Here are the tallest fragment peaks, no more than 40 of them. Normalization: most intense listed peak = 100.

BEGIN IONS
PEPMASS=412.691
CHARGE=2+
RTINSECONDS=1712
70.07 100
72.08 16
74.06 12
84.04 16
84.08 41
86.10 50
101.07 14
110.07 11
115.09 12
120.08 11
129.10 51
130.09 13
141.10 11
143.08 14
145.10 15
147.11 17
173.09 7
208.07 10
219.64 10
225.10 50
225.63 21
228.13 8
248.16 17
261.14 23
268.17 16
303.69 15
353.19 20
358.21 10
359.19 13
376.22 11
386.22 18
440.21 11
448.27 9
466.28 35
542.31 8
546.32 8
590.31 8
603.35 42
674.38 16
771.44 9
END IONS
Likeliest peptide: SM(+15.99)IMNGR (prob. 0.40) or SMIM(+15.99)NGR (prob. 0.20)
Peak annotations (top candidate): imm(L/I) at 86.10, y5+ at 590.31
Likely also present: SHKIPAGGLQTK/3 at m/z 412.91, with y1+ at 147.11, b2+ at 225.10, y2+ at 248.16, b3+ at 353.19, y3+ at 376.22, b4+ at 466.28, y5+ at 546.32, y6+ at 603.35, y7+ at 674.38, y8+ at 771.44

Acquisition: The origin of the sample is Segatella baroniae B14. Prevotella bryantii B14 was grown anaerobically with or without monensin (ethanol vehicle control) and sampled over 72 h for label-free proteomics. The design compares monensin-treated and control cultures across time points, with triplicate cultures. The sample: strain: B14; material: cells; medium: M2-B. The digesting enzyme was trypsin. Fragmentation: HCD; instrument: Q Exactive HF.